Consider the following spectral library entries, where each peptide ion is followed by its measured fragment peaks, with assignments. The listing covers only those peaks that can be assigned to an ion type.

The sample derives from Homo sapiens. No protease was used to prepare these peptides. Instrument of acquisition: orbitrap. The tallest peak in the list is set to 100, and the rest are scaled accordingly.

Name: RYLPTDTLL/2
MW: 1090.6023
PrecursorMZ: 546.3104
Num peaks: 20
86.097 100 immonium L/I
132.102 14 y1
136.076 12 immonium Y
187.144 3 internal TL-CO
215.139 2 internal TL
245.186 7 y2
296.125 2 internal PTD-H2O
314.134 3 internal PTD
405.263 5 a3
433.256 26 b3
530.304 2 b4
613.346 2 b5-H2O
631.356 11 b5
728.376 4 b6-H2O
746.381 65 b6
819.433 6 a7
829.417 44 b7-H2O
847.429 56 b7
932.521 8 a8
960.509 12 b8
Confidence: very high

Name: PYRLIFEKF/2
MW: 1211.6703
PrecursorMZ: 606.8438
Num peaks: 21
84.045 6 immonium E-H2O
84.081 33 immonium K-NH3
86.097 47 immonium L/I
102.055 9 immonium E
120.081 48 immonium F
136.076 30 immonium Y
166.086 9 y1
277.118 4 internal FE
277.153 4 y2-NH3
294.180 17 y2
417.225 9 b3
530.307 7 b4
598.333 7 precursor-NH3++
615.399 21 a5
643.391 29 b5
762.464 23 a6
790.461 29 b6
891.507 40 a7
919.503 100 b7
1047.588 5 b8
1212.668 32 precursor
Confidence: very high

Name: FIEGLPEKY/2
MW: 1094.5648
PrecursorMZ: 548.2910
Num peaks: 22
84.045 6 immonium E-H2O
84.081 13 immonium K-NH3
86.097 97 immonium L/I
102.055 4 immonium E
120.081 88 immonium F
136.076 41 immonium Y
182.081 16 y1
199.107 6 internal PE-CO
227.103 23 internal PE
233.165 100 a2
261.159 21 b2
300.156 7 internal IEG
310.176 29 y2
337.188 5 internal PEK-H2O
355.197 43 internal PEK
447.225 4 b4
518.262 4 y4-H2O
536.271 64 y4
706.379 13 y6
817.409 16 y7-H2O
835.421 43 y7
948.500 5 y8
Confidence: very high

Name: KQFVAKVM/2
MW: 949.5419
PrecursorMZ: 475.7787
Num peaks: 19
72.081 67 immonium V
84.081 100 immonium K-NH3
101.071 10 immonium Q
104.053 10 immonium M
120.081 17 immonium F
150.058 30 y1
239.150 15 b2-H2O
240.134 18 b2-NH3
249.126 19 y2
375.204 10 internal QFV
377.222 13 y3
448.260 12 y4
503.296 11 b4
574.334 26 b5
694.393 12 y6
702.432 21 b6
773.500 13 a7
783.487 15 b7-H2O
801.490 20 b7
Confidence: very high

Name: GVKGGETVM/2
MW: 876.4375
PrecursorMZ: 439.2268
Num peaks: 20
72.081 100 immonium V
74.061 6 immonium T
84.045 3 immonium E-H2O
84.081 15 immonium K-NH3
102.054 4 immonium E
104.053 29 immonium M
129.102 39 a2
150.058 98 y1
157.097 4 b2
173.128 4 internal TV-CO
201.124 3 internal TV
249.126 7 y2
345.139 4 internal GGET
372.186 5 internal KGGE
528.279 10 b6
611.315 24 b7-H2O
629.327 22 b7
710.374 5 b8-H2O
721.351 3 y7
728.391 5 b8
Confidence: very high